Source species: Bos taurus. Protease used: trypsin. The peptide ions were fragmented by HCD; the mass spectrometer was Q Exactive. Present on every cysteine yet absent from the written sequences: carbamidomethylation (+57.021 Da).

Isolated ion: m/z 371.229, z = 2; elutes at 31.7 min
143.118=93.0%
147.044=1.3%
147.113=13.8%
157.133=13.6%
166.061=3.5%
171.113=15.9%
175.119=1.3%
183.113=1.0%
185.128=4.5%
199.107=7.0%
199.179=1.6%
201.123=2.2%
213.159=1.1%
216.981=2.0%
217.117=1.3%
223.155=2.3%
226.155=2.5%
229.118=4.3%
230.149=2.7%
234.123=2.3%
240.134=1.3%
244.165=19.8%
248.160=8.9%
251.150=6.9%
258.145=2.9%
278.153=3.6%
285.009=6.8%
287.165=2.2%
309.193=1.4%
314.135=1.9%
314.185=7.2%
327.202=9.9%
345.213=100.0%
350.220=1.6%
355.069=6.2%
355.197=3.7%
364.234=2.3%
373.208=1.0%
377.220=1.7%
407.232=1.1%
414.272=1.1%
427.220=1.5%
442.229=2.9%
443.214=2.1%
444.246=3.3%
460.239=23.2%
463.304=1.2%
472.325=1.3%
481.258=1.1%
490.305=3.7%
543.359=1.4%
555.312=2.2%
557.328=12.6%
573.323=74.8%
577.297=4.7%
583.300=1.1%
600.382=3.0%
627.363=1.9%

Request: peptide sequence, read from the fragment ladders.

Neutral precursor mass: 740.443 Da, from m/z 371.229 at charge 2+.

y series, read from the C-terminus, beginning at water plus a proton (19.018):
y1 147.113: +128.095 = K
y2 244.165: +97.052 = P
y3 373.208: +129.043 = E
y4 444.246: +71.038 = A
y5 557.328: +113.082 = L/I
From: last y ion; to: whole peptide (MH+); difference: 184.12 = maybe A + L/I; order not shown

Sequence with mass gaps: <184.12>LAEPK. L is written for L/I.

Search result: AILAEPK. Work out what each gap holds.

184.12 Da is AI, whose residues add up to 184.121.
Whole peptide: calculated 740.443 Da, measured 740.443.

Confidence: 0.99
Annotated peaks:
147.113,y1
157.133,a2
185.128,b2
226.155,y2-H2O
244.165,y2
355.197,y3-H2O
373.208,y3
427.220,y4-NH3
444.246,y4
557.328,y5